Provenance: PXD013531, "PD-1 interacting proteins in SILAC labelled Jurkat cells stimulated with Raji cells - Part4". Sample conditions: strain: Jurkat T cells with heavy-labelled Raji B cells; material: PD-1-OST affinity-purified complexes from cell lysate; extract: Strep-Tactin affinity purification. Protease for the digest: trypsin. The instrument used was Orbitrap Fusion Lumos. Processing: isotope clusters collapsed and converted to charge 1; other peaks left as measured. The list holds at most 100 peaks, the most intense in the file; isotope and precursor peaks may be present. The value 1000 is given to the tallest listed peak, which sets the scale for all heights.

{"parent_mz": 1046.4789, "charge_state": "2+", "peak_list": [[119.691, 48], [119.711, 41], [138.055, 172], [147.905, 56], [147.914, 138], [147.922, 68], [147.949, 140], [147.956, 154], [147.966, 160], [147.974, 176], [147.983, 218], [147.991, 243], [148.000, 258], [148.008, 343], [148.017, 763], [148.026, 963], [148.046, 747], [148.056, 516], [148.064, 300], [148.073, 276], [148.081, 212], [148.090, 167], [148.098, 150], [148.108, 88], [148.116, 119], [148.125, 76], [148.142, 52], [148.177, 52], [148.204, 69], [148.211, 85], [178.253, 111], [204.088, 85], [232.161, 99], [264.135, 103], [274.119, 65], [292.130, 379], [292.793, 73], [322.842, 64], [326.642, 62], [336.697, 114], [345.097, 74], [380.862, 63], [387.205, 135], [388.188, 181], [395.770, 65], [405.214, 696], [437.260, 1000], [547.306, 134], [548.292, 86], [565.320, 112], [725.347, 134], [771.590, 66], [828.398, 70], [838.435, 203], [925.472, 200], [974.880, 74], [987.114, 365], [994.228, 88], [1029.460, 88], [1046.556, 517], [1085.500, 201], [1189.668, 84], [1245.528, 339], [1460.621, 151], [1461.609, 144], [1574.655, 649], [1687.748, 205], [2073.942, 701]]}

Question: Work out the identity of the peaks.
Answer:
- 437.260: y4
- 565.320: y5
- 725.347: y6
- 838.435: y7
- 925.472: y8
- 1085.500: y9
- 1245.528: y10
- 1460.621: y12
- 1574.655: y13
- 1687.748: y14
- 292.130: b2
- 405.214: b3
- 548.292: y5-17
- 274.119: b2-18
- 387.205: b3-18
- 388.188: b3-17
- 264.135: a2

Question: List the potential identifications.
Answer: QYLINSQC[Carbamidomethyl]C[Carbamidomethyl]SLC[Carbamidomethyl]QPGQK[Label:13C(6)15N(2)] - 99%

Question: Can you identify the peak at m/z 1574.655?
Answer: The identity of the m/z 1574.655 peak is y13: the last 13 residues (NSQCCSLCQPGQK), charge 1+.